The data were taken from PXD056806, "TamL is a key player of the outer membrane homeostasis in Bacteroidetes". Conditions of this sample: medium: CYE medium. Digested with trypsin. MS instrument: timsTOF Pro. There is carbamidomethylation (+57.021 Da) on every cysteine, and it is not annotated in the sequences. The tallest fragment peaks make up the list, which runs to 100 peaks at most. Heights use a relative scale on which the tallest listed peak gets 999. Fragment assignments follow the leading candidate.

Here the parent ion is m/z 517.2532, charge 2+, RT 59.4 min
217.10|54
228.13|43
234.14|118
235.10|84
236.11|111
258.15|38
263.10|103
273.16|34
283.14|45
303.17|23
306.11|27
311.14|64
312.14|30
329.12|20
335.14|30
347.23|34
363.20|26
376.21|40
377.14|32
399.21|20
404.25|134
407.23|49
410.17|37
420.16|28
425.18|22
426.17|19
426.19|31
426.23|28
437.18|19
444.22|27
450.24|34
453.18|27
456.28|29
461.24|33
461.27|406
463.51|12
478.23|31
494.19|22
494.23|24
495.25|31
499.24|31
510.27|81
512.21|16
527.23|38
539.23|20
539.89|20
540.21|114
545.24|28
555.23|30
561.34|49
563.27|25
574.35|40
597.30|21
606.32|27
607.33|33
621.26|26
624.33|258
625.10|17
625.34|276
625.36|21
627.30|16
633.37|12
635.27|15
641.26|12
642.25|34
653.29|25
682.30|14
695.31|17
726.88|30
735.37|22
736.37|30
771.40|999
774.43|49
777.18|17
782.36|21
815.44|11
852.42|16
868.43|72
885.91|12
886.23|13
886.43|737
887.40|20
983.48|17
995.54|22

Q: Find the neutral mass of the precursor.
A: The neutral mass is 1032.492 Da, from (m/z − 1.00728) × 2.

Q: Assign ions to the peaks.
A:
- 347.23: y3
- 404.25: y4
- 461.27: y5
- 624.33: y6
- 771.40: y7
- 886.43: y8
- 263.10: b2
- 410.17: b3
- 887.40: b8
- 606.32: y6-H2O
- 868.43: y8-H2O
- 555.23: b4-H2O
- 782.36: b7-H2O
- 235.10: a2
- 228.13: internal GGL
- 258.15: internal GLS
- 425.18: internal FYGG
- 426.17: internal DFY

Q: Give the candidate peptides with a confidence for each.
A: FDFYGGLSK
Posterior probability: 0.99

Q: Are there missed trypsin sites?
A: There are none.

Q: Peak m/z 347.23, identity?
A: Ion y3 is the peak at m/z 347.23: the last 3 residues (LSK), charge 1+.

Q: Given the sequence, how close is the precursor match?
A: m/z calculated: 517.2531. Resulting error: +0.2 ppm.

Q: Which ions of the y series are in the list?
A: y3, y4, y5, y6, y7 and y8.